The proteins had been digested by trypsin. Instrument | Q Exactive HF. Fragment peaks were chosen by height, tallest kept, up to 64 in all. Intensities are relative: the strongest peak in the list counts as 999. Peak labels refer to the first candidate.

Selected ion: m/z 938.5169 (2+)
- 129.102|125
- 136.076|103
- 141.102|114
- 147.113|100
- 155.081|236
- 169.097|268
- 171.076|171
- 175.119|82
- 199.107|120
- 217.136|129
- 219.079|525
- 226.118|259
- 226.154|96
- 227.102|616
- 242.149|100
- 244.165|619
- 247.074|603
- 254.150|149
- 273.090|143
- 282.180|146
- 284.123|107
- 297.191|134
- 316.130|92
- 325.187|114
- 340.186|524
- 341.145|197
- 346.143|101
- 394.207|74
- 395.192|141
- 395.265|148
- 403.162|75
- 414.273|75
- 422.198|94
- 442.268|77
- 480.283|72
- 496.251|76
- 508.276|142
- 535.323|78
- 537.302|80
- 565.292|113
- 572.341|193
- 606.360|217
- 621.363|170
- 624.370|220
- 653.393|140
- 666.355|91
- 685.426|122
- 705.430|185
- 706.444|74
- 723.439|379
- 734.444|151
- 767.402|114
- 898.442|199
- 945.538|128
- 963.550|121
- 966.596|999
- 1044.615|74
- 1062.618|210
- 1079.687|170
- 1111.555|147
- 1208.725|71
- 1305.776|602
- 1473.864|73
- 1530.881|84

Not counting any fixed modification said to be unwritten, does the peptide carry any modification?
No.

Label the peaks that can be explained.
m/z 147.113: y1
m/z 244.165: y2
m/z 414.273: y4
m/z 572.341: y6
m/z 685.426: y7
m/z 966.596: y10
m/z 1079.687: y11
m/z 1208.725: y12
m/z 1305.776: y13
m/z 653.393: y13^2+
m/z 1473.864: y15
m/z 1530.881: y16
m/z 247.074: b2
m/z 346.143: b3
m/z 403.162: b4
m/z 129.102: y1-H2O
m/z 226.154: y2-H2O
m/z 219.079: a2
m/z 226.118: int GPA
m/z 254.150: int VGP
m/z 282.180: int LPA
m/z 325.187: int VGPA
m/z 340.186: int PEL
m/z 395.192: int PAPE
m/z 395.265: int LPAL
m/z 508.276: int PAPEL
m/z 621.363: int PELPAL

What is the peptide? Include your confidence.
1) DMVGPAPELPALLGTAVPK	99%
Likely interfering peptide: AGLEGYEVGQQTELGAVNVMTGIYTGR, 3+, precursor 938.46. Ions: y1 175.119, b3 242.149, y4 496.251, y6 666.355, y7 767.402, y8 898.442, y10 1111.555